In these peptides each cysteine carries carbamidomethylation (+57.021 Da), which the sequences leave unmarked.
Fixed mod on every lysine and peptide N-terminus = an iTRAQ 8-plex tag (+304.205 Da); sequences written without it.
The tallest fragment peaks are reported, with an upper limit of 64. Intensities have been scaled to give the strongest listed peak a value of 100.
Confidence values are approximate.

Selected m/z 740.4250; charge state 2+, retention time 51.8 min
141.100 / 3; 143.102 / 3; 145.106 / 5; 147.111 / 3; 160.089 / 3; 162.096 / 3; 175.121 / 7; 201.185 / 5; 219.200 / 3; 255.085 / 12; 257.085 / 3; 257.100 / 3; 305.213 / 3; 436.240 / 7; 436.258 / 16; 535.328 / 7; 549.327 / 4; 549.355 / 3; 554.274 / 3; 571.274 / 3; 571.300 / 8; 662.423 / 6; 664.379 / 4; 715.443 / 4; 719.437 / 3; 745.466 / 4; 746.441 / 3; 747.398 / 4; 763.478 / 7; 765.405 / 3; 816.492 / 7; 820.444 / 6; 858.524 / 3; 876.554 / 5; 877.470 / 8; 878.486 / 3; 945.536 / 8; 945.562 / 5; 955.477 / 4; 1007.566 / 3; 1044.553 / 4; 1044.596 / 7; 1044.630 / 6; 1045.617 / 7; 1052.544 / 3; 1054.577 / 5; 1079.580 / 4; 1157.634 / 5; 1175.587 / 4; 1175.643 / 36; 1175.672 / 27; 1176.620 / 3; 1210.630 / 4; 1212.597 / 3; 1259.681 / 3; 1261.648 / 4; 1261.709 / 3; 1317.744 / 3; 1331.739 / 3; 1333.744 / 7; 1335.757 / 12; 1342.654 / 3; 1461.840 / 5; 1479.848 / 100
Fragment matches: y1 = 175.121, y6 = 715.443, y7 = 816.492, y8 = 945.536, y9 = 1044.596, b1 = 436.258, b2 = 535.328, b4 = 765.405, b5 = 878.486, b7 = 1079.580, b4-H2O = 747.398, b8-NH3 = 1175.643, parent = 1479.848, cleaved tag = 305.213
Putative peptide: MVETLSNLLR
Estimated confidence: near certain
Modifications: only the fixed ones
Molecular formula: C57[13C]7H114N17[15N]O19S
Calculated monoisotopic mass: 1478.8434 Da
Precursor mass error: -5.3 ppm
Bonds covered: 7 of 9
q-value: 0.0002
Source protein: DNA ligase 1 (Lig1, P37913)
Measured neutral mass: 1478.835 Da
Residues the ladder does not order: S6-N7

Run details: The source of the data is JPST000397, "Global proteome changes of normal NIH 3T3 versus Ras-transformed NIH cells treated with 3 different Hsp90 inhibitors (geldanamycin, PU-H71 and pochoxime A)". The biological material was derived from Mus musculus. Sample details: material: cultured fibroblast cells; time: 24 h treatment; medium: DMEM with 10% fetal bovine serum; mixed in run: normal NIH-3T3 and Ras-transformed NIH-3T3 cells treated with vehicle (DMSO), geldanamycin, PU-H71 or pochoxime A. The protease here was trypsin. For these measurements the instrument was TripleTOF 5600.